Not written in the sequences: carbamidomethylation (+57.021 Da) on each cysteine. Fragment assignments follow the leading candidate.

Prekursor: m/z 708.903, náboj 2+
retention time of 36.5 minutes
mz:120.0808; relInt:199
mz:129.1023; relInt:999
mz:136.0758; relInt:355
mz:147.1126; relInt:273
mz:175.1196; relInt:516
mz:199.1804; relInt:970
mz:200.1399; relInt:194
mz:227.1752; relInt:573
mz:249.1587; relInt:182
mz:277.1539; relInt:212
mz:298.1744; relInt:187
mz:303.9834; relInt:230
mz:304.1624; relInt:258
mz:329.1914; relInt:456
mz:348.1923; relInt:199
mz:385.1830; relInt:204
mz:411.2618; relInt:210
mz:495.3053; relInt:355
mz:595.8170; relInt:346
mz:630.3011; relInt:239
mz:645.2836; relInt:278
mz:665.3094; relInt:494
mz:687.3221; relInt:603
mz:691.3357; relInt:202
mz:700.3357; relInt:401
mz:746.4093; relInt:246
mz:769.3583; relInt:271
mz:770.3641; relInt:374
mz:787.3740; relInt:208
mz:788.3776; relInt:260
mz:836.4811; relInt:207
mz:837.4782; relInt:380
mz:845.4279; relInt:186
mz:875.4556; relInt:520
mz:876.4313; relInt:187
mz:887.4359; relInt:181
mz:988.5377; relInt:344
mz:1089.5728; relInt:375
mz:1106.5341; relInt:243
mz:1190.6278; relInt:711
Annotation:
129.10 y1-18
199.18 a2
1190.63 y10
227.18 b2
875.46 y7
1089.57 y9
595.82 y10^2+
988.54 y8
147.11 y1
746.41 y6
411.26 b4-18
Proposed sequence: ILTTIEDLDQKK
How sure: confident, 99%
Next best: none
PTMs: none
Chemical formula: C62H109N15O22
Theoretical neutral mass: 1415.7872 Da
Intensity explained: 40%
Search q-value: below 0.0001
Species: Homo sapiens
Precursor neutral mass: 1415.791 Da

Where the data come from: The origin of the sample is Homo sapiens. Sample details: strain: RD cell line; EV-A71 strain H; material: cells; medium: DMEM with 2% FBS; treatment: EV-A71 infection + Pien Tze Huang; dose: 20 µg/mL Pien Tze Huang; MOI 0.01; time: 24 h. The proteins were cleaved with trypsin. How were the spectra acquired? On Q Exactive HF, using HCD.